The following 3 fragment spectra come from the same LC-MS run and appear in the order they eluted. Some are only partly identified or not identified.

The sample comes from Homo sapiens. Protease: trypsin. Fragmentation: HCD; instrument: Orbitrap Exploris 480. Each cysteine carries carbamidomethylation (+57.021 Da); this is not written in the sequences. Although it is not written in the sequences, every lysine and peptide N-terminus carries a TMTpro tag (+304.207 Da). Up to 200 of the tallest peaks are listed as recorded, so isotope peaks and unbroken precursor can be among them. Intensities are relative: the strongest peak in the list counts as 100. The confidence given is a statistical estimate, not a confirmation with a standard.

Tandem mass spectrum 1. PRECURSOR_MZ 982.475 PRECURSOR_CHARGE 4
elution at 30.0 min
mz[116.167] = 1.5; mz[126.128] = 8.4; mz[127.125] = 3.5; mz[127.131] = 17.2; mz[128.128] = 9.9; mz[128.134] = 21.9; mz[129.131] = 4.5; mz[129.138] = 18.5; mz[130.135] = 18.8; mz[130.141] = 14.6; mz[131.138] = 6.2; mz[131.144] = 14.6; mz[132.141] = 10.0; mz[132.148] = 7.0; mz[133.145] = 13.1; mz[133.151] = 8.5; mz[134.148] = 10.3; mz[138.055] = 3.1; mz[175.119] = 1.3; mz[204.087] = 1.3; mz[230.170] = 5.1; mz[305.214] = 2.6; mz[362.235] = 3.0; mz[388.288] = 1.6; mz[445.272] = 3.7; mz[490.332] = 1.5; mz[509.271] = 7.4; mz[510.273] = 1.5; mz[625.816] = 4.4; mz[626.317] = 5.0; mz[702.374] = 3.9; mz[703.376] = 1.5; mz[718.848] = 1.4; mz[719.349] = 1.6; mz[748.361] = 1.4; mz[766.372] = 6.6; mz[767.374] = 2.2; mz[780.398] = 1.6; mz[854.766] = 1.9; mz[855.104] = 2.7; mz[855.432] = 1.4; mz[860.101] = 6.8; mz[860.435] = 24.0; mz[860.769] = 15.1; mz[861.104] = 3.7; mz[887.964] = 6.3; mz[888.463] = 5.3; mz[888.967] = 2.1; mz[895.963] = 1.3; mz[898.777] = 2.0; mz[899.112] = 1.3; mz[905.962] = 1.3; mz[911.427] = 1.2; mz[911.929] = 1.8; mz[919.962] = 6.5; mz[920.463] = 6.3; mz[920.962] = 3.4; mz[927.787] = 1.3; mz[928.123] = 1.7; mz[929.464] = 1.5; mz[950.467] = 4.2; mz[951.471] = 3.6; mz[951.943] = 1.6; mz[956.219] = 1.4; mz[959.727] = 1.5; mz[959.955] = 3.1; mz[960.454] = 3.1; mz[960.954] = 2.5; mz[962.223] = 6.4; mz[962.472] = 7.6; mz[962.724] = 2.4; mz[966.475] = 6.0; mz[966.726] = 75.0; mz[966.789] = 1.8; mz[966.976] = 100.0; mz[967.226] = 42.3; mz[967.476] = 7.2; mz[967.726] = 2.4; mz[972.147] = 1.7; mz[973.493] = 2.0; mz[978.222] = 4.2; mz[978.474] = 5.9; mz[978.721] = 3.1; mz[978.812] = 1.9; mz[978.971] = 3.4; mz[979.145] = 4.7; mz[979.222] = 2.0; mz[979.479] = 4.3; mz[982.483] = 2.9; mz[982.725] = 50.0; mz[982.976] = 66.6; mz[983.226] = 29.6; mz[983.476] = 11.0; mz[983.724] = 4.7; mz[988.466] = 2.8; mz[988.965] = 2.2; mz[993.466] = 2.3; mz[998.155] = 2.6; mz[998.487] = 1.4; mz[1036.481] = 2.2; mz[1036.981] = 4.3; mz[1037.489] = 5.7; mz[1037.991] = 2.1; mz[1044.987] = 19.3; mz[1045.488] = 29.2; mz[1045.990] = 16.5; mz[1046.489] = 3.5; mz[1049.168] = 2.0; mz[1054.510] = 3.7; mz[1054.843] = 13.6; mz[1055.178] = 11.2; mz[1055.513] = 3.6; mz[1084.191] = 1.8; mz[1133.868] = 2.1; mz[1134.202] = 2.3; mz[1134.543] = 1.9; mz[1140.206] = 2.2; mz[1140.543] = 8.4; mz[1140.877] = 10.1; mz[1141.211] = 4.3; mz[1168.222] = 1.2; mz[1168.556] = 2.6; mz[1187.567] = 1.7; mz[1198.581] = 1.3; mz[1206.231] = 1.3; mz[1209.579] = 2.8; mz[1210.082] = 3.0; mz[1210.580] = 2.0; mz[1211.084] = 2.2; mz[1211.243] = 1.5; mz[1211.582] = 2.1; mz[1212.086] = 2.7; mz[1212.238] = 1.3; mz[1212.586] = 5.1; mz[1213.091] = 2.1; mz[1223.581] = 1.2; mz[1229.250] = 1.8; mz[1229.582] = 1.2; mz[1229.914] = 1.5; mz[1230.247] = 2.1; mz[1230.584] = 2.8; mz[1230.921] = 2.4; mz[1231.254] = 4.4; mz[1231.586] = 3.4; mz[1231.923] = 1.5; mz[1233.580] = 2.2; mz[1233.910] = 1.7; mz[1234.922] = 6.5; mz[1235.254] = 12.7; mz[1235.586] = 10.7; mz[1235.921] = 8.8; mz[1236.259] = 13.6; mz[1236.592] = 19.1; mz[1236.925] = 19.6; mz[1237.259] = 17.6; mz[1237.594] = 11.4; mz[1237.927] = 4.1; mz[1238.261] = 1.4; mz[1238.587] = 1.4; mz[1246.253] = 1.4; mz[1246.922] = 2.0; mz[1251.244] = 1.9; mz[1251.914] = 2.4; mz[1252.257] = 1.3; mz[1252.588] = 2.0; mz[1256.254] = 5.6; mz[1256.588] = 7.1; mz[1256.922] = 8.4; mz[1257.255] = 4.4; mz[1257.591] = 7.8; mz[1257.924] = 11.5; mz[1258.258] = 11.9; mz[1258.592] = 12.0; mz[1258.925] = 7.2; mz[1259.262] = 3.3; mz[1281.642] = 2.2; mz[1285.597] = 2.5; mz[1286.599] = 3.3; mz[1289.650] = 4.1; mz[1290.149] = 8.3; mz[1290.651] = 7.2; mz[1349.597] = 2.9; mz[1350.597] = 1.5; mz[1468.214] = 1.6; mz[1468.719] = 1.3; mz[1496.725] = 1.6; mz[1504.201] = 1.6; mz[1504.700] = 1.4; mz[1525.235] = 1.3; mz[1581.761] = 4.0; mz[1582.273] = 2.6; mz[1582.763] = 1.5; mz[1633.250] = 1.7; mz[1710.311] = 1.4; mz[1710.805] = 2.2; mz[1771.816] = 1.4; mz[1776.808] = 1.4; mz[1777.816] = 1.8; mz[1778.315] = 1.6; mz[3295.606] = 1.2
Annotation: 126.128 = tag reporter | 127.125 = tag reporter | 127.131 = tag reporter | 128.128 = tag reporter | 128.134 = tag reporter | 129.131 = tag reporter | 129.138 = tag reporter | 130.135 = tag reporter | 130.141 = tag reporter | 131.138 = tag reporter | 131.144 = tag reporter | 132.141 = tag reporter | 132.148 = tag reporter | 133.145 = tag reporter | 133.151 = tag reporter | 134.148 = tag reporter | 175.119 = y_1 | 305.214 = intact tag | 362.235 = b_1 | 445.272 = b_2-64 | 509.271 = b_2 | 510.273 = b_2 13C | 625.816 = y_13(2+) | 626.317 = y_13(2+) 13C | 702.374 = b_5-64 | 703.376 = b_5-64 13C | 718.848 = y_15(2+) | 719.349 = y_15(2+) 13C | 748.361 = b_5-18 | 766.372 = b_5 | 767.374 = b_5 13C | 780.398 = y_8 | 860.101 = y_24(3+) | 911.427 = y_19(2+) | 911.929 = y_19(2+) 13C | 919.962 = b_14(2+) | 920.463 = b_14(2+) 13C | 920.962 = b_14(2+) 13C2 | 929.464 = b_8-64 | 950.467 = y_10 | 951.471 = y_10 13C | 959.955 = y_20(2+) | 960.454 = y_20(2+) 13C | 960.954 = y_20(2+) 13C2 | 966.475 = parent-64(4+) | 978.222 = parent-17(4+) | 978.474 = parent-17(4+) 13C | 978.721 = parent-17(4+) 13C2 | 978.971 = parent-17(4+) 13C3 | 988.466 = y_21(2+) | 988.965 = y_21(2+) 13C | 993.466 = b_8 | 1036.481 = y_22-17(2+) | 1036.981 = y_22-17(2+) 13C | 1037.489 = y_22-17(2+) 13C2 | 1037.991 = y_22-17(2+) 13C3 | 1044.987 = y_22(2+) | 1045.488 = y_22(2+) 13C | 1045.990 = y_22(2+) 13C2 | 1046.489 = y_22(2+) 13C3 | 1054.510 = y_31(3+) | 1140.206 = y_34(3+) | 1140.543 = y_34(3+) 13C | 1140.877 = y_34(3+) 13C2 | 1141.211 = y_34(3+) 13C3 | 1285.597 = b_12-64 | 1286.599 = b_12-64 13C | 1289.650 = y_24(2+) | 1290.149 = y_24(2+) 13C | 1290.651 = y_24(2+) 13C2 | 1349.597 = b_12 | 1350.597 = b_12 13C
Leading candidate: GM[Oxidation]P[Oxidation]GSP[Oxidation]GGPGSDGKP[Oxidation]GPP[Oxidation]GSQGESGRP[Oxidation]GPP[Oxidation]GPSGPR
Chance of being right: 35%
Competing matches: none found
Neutral mass: 3925.871 Da

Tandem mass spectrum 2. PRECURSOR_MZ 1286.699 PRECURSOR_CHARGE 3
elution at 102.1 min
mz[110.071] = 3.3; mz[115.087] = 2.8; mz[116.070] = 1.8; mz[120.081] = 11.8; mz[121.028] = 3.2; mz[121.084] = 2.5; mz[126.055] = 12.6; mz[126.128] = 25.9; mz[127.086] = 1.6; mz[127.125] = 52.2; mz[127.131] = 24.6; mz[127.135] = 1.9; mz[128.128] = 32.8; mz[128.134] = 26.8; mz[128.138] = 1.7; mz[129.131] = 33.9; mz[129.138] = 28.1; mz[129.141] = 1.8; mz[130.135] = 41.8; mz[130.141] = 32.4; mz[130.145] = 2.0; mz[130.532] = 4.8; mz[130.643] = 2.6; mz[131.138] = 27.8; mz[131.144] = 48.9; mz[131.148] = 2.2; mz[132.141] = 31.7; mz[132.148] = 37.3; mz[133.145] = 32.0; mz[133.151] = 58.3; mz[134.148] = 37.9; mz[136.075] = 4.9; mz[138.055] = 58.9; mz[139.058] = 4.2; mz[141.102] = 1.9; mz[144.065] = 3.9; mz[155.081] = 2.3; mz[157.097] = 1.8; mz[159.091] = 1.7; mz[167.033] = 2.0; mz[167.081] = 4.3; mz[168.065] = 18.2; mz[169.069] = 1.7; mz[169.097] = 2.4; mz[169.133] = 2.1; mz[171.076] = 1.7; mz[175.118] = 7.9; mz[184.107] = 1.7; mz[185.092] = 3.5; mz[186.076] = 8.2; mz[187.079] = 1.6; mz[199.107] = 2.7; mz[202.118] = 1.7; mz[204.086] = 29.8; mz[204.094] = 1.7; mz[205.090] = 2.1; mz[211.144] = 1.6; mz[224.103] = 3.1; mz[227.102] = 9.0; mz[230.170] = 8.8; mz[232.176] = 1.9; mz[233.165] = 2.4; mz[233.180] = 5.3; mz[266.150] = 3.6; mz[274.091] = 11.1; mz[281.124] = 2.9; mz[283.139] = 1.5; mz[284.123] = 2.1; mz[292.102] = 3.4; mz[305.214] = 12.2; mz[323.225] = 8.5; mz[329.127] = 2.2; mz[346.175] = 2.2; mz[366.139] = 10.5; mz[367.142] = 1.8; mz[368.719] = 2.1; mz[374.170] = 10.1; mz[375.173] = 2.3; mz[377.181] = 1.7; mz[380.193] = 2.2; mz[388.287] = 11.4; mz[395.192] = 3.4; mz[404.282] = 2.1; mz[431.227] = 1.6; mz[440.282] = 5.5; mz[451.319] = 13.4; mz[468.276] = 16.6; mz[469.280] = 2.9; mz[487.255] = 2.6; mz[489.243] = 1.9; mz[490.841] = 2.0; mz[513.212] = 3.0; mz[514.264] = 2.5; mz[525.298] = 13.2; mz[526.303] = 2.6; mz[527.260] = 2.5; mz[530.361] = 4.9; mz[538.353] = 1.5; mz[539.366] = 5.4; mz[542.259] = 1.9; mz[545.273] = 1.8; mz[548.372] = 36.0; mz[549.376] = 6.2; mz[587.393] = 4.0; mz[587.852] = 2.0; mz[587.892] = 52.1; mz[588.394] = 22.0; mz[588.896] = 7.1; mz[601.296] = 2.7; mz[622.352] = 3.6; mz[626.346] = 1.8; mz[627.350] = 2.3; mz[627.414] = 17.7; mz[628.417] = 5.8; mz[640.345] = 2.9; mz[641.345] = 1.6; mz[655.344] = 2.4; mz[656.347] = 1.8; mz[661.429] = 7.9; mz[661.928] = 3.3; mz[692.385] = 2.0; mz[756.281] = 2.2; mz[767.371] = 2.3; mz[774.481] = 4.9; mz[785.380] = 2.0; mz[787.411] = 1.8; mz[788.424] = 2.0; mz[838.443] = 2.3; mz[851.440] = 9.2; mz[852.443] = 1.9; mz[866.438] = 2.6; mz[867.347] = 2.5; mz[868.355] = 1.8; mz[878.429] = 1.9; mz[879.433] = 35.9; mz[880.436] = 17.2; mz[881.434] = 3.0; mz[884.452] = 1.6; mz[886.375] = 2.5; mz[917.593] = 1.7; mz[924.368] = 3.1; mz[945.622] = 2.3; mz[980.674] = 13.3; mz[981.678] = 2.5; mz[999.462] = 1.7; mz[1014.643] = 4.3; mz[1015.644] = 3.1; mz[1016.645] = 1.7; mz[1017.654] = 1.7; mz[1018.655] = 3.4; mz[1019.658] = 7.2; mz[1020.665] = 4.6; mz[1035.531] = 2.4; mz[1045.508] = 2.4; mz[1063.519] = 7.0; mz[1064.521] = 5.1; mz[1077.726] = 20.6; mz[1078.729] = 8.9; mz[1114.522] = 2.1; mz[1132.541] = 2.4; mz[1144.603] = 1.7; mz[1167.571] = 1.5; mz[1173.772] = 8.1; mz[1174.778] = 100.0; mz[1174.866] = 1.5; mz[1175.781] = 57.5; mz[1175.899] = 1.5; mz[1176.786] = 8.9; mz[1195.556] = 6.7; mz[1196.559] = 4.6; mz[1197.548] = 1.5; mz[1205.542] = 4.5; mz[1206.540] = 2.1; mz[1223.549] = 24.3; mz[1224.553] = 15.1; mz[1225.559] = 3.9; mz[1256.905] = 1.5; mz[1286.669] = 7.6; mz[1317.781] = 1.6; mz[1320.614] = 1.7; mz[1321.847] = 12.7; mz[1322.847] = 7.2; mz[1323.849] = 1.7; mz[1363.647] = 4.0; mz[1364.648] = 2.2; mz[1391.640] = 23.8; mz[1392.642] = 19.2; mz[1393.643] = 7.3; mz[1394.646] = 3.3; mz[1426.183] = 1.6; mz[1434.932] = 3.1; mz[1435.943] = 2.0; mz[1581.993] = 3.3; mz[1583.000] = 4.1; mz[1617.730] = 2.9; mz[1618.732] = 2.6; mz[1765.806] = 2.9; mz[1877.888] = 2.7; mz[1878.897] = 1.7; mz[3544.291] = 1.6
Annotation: 120.081 = F immonium | 121.084 = F immonium 13C | 126.128 = tag reporter | 127.086 = int(GP-28) | 127.125 = tag reporter | 127.131 = tag reporter | 127.135 = tag reporter | 128.128 = tag reporter | 128.134 = tag reporter | 128.138 = tag reporter | 129.131 = tag reporter | 129.138 = tag reporter | 129.141 = tag reporter | 130.135 = tag reporter | 130.141 = tag reporter | 130.145 = tag reporter | 131.138 = tag reporter | 131.144 = tag reporter | 131.148 = tag reporter | 132.141 = tag reporter | 132.148 = tag reporter | 133.145 = tag reporter | 133.151 = tag reporter | 134.148 = tag reporter | 136.075 = Y immonium | 141.102 = int(PA-28) | 155.081 = int(GP) | 157.097 = int(PS-28) | 167.081 = int(PS-18) | 169.097 = int(PA) | 185.092 = int(PS) | 199.107 = int(PE-28) | 227.102 = int(PE) | 266.150 = int(PAP) | 305.214 = intact tag | 329.127 = int(CPA) | 374.170 = int(PEF) | 375.173 = int(PEF) 13C | 395.192 = int(PAPE) | 431.227 = int(PSVF) | 440.282 = a_1 | 451.319 = y_1 | 468.276 = b_1 | 469.280 = b_1 13C | 487.255 = int(PEFL) | 490.841 = y_3(2+) | 513.212 = int(PSCPA) | 525.298 = b_2 | 526.303 = b_2 13C | 530.361 = y_2-18 | 539.366 = y_4(2+) | 542.259 = int(PAPEF) | 548.372 = y_2 | 549.376 = y_2 13C | 587.892 = y_5(2+) | 588.394 = y_5(2+) 13C | 588.896 = y_5(2+) 13C2 | 601.296 = int(PEFLGG) | 622.352 = b_3 | 627.414 = int(PPK) | 628.417 = int(PPK) 13C | 655.344 = int(PAPEFL) | 656.347 = int(PAPEFL) 13C | 661.429 = y_6(2+) | 661.928 = y_6(2+) 13C | 774.481 = int(FPPK) | 851.440 = a_5 | 852.443 = a_5 13C | 879.433 = b_5 | 880.436 = b_5 13C | 881.434 = b_5 13C2 | 980.674 = y_3 | 981.678 = y_3 13C | 1035.531 = a_7 | 1045.508 = b_7-18 | 1063.519 = b_7 | 1064.521 = b_7 13C | 1077.726 = y_4 | 1078.729 = y_4 13C | 1174.778 = y_5 | 1175.781 = y_5 13C | 1176.786 = y_5 13C2 | 1195.556 = a_8 | 1196.559 = a_8 13C | 1205.542 = b_8-18 | 1206.540 = b_8-18 13C | 1223.549 = b_8 | 1224.553 = b_8 13C | 1225.559 = b_8 13C2 | 1320.614 = b_9 | 1321.847 = y_6 | 1322.847 = y_6 13C | 1323.849 = y_6 13C2 | 1363.647 = a_10 | 1364.648 = a_10 13C | 1391.640 = b_10 | 1392.642 = b_10 13C | 1393.643 = b_10 13C2 | 1394.646 = b_10 13C3 | 1434.932 = y_7 | 1435.943 = y_7 13C | 1581.993 = y_8 | 1583.000 = y_8 13C | 1617.730 = b_12 | 1618.732 = b_12 13C | 1877.888 = b_14 | 1878.897 = b_14 13C
Leading candidate: YGPPCPSCPAPEFLGGPSVFLFPPKPK with an M+2 precursor
Chance of being right: 99%
Competing matches: none found
Neutral mass: 3857.075 Da (M+2 peak)

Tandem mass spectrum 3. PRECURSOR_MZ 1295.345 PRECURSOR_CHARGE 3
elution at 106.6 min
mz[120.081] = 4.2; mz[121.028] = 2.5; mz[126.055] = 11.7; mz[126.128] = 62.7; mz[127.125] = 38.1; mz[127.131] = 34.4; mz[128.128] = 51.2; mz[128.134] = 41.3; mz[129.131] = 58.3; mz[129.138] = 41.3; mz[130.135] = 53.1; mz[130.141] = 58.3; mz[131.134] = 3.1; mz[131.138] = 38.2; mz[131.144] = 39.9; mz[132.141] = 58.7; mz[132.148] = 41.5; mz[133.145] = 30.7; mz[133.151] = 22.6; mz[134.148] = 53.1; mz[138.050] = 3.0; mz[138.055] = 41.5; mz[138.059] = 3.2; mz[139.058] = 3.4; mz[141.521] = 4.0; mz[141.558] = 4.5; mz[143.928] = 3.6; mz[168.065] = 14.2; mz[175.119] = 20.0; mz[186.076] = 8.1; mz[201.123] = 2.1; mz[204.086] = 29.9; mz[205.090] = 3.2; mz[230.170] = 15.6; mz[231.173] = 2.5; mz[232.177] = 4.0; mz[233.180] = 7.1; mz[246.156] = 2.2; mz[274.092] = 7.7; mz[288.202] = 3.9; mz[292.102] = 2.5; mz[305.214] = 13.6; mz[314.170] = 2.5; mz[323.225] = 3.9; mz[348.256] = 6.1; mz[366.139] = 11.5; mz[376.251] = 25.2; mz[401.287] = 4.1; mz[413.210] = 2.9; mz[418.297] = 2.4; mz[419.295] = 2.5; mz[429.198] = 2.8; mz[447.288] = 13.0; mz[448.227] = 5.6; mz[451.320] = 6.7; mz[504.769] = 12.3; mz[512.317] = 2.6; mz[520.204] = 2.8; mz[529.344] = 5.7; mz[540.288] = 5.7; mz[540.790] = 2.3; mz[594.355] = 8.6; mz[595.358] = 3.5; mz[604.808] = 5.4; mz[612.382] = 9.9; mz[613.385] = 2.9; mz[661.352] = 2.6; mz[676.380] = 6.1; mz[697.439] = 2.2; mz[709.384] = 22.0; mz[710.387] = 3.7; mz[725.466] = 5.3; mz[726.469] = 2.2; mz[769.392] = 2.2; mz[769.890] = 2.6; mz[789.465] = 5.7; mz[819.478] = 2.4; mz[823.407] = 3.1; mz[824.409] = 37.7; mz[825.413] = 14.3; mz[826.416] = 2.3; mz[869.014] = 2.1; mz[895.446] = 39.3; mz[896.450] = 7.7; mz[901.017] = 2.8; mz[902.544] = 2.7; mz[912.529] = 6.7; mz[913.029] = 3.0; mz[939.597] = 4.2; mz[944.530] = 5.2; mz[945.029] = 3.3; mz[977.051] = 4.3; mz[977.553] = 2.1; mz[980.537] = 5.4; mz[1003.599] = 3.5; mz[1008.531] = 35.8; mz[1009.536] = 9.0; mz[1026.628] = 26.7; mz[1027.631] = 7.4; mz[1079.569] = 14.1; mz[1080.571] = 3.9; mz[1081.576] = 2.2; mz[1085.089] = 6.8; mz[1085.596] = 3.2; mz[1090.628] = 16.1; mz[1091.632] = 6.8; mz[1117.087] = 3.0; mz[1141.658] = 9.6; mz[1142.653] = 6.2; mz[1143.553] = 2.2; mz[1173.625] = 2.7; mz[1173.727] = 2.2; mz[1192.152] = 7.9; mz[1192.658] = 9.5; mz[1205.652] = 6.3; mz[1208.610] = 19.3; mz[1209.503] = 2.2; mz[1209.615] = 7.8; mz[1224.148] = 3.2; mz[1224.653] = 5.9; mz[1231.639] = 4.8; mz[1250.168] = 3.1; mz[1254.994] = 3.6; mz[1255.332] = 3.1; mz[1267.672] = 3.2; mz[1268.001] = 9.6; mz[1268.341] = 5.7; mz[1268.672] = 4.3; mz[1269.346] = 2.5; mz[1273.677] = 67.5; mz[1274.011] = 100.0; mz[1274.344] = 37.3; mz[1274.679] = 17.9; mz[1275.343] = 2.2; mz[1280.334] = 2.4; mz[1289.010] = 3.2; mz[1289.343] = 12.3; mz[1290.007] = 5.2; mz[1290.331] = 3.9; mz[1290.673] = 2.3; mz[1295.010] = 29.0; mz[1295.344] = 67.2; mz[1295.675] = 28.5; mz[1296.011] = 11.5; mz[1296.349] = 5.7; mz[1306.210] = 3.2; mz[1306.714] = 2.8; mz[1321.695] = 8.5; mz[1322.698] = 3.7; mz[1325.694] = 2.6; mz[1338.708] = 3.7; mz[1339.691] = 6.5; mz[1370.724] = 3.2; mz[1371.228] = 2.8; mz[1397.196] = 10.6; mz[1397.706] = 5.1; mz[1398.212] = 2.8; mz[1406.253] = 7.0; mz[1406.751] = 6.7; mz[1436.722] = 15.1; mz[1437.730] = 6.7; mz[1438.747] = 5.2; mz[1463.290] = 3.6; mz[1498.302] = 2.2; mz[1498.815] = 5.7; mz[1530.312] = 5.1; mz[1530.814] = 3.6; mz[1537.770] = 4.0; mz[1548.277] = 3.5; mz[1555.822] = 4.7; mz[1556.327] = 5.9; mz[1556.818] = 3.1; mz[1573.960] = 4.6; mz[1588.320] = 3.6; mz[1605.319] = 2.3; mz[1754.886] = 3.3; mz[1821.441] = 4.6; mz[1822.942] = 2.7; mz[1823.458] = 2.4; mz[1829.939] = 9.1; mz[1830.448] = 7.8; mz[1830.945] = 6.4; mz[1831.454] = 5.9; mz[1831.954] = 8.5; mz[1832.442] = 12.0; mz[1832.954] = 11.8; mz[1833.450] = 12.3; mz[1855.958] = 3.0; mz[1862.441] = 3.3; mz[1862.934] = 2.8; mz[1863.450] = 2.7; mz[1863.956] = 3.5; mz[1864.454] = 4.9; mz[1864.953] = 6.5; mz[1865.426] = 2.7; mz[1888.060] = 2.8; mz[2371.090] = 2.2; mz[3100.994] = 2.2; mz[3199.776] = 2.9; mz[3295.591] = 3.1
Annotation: 120.081 = F immonium | 126.128 = tag reporter | 127.125 = tag reporter | 127.131 = tag reporter | 128.128 = tag reporter | 128.134 = tag reporter | 129.131 = tag reporter | 129.138 = tag reporter | 130.135 = tag reporter | 130.141 = tag reporter | 131.134 = tag reporter | 131.138 = tag reporter | 131.144 = tag reporter | 132.141 = tag reporter | 132.148 = tag reporter | 133.145 = tag reporter | 133.151 = tag reporter | 134.148 = tag reporter | 175.119 = y_1 | 201.123 = int(LS) | 288.202 = y_2 | 305.214 = intact tag | 314.170 = int(IAE) | 348.256 = a_1 | 376.251 = b_1 | 401.287 = y_3 | 419.295 = a_2 | 429.198 = int(AELD) | 447.288 = b_2 | 512.317 = y_4-17 | 529.344 = y_4 | 594.355 = b_3 | 595.358 = b_3 13C | 612.382 = y_5-64 | 613.385 = y_5-64 13C | 676.380 = y_5 | 709.384 = b_4 | 710.387 = b_4 13C | 725.466 = y_6-64 | 726.469 = y_6-64 13C | 789.465 = y_6 | 819.478 = y_11(2+) | 824.409 = b_5 | 825.413 = b_5 13C | 826.416 = b_5 13C2 | 869.014 = y_12-64(2+) | 895.446 = b_6 | 896.450 = b_6 13C | 901.017 = y_12(2+) | 902.544 = y_7 | 912.529 = y_13-64(2+) | 913.029 = y_13-64(2+) 13C | 939.597 = y_8-64 | 944.530 = y_13(2+) | 945.029 = y_13(2+) 13C | 980.537 = a_7 | 1003.599 = y_8 | 1008.531 = b_7 | 1009.536 = b_7 13C | 1026.628 = y_9-64 | 1027.631 = y_9-64 13C | 1079.569 = b_8 | 1080.571 = b_8 13C | 1081.576 = b_8 13C2 | 1085.089 = y_16-64(2+) | 1085.596 = y_16-64(2+) 13C | 1090.628 = y_9 | 1091.632 = y_9 13C | 1117.087 = y_16(2+) | 1141.658 = y_10-64 | 1142.653 = y_10-64 13C | 1173.625 = y_17(2+) | 1192.152 = y_18-64(2+) | 1192.658 = y_18-64(2+) 13C | 1205.652 = y_10 | 1208.610 = b_9 | 1209.615 = b_9 13C | 1224.148 = y_18(2+) | 1224.653 = y_18(2+) 13C | 1273.677 = parent-64(3+) | 1274.011 = parent-64(3+) 13C | 1274.344 = parent-64(3+) 13C2 | 1274.679 = parent-64(3+) 13C3 | 1289.010 = parent-18(3+) | 1289.343 = parent-17(3+) | 1295.010 = parent(3+) | 1295.344 = parent(3+) 13C | 1295.675 = parent(3+) 13C2 | 1296.011 = parent(3+) 13C3 | 1321.695 = b_10 | 1322.698 = b_10 13C | 1339.691 = b_19(2+) | 1397.196 = b_20(2+) | 1397.706 = b_20(2+) 13C | 1398.212 = b_20(2+) 13C2 | 1436.722 = b_11 | 1437.730 = b_11 13C | 1498.302 = y_24-64(2+) | 1498.815 = y_24-64(2+) 13C | 1530.312 = y_24(2+) | 1530.814 = y_24(2+) 13C | 1537.770 = b_12 | 1573.960 = y_11-64 | 1888.060 = y_13
Leading candidate: AAFDDAIAELDTLSEESYKDSTLIM[Oxidation]QLLR with an M+1 precursor
Chance of being right: 99%
Competing matches: none found
Neutral mass: 3883.013 Da (M+1 peak)